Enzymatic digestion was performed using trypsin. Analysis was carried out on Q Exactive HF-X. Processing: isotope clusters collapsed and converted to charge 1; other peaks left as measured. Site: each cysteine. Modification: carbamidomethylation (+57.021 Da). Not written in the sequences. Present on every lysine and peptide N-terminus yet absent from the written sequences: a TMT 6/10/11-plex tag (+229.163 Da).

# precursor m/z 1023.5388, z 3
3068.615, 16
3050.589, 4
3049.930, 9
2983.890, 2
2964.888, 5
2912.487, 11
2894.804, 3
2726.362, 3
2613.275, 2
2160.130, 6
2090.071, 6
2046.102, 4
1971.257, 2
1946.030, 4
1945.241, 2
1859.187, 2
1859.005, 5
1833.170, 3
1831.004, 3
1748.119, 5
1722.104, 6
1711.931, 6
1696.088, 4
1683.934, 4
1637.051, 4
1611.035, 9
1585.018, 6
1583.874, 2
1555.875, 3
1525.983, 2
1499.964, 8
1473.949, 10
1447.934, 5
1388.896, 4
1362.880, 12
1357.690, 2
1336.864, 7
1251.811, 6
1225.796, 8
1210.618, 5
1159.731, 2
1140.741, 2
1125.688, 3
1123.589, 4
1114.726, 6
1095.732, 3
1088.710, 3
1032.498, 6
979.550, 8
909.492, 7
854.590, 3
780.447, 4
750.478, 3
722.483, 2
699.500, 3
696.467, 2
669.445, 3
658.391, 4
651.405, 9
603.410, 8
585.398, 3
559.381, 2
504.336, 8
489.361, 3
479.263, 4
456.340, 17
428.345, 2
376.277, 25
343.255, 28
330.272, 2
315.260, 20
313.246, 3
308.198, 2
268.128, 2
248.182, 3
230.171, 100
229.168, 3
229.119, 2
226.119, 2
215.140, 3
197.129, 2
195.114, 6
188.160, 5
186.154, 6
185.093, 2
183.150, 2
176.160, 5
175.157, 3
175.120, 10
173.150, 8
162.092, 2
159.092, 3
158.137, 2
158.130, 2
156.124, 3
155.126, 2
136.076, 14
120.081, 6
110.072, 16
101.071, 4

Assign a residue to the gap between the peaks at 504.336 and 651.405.
Peak-to-peak difference 147.069; matches phenylalanine (F), residue mass 147.068.

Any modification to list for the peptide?
No reportable modification.

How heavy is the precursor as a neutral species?
The expression (m/z − 1.00728) × 3 evaluates to 3067.595 Da.

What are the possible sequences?
1. ILFFNDKSCQFSVDEEFQK (near certain)

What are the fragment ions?
230.17  cleaved tag
343.26  b1
376.28  y1
315.26  a1
456.34  b2
3068.62  precursor
651.41  y3
979.55  b6
603.41  b3
504.34  y2
909.49  y5
2160.13  b14
120.08  immonium F
2090.07  y13
1711.93  b10
1210.62  y8
1859.01  b11
1946.03  b12
780.45  y4
1683.93  a10
1123.59  y7
101.07  immonium Q
2726.36  y18
750.48  b4
585.40  b3-H2O
1555.88  a9
1831.00  a11
2613.28  y17
1357.69  y9
722.48  a4
1583.87  b9
428.35  a2